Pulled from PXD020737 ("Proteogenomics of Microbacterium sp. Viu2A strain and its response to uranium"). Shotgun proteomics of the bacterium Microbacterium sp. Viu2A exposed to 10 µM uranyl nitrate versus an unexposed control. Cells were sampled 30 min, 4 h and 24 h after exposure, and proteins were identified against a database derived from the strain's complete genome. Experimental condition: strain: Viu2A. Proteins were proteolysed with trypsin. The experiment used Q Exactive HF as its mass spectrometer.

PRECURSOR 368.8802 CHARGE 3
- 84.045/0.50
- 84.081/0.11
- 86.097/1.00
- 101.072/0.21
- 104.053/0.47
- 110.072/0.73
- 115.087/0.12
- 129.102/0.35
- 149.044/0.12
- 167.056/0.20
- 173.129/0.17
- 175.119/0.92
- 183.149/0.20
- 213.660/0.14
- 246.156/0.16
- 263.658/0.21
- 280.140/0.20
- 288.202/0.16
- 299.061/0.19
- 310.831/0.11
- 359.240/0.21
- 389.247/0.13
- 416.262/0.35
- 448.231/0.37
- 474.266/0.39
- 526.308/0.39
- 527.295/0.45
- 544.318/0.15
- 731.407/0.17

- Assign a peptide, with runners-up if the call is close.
  AAHPALQQLR, probability 0.99

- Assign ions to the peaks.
  84.045,immonium Q-NH3
86.097,immonium L/I
101.072,immonium Q
110.072,immonium H
115.087,a2
175.119,y1
280.140,b3
288.202,y2
416.262,y3
448.231,b5
526.308,y4-H2O
527.295,y4-NH3
544.318,y4

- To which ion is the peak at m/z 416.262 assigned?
  That peak, m/z 416.262, is y3: the last 3 residues (QLR), charge 1+.

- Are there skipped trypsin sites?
  No.

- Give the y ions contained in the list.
  y1, y2, y3 and y4.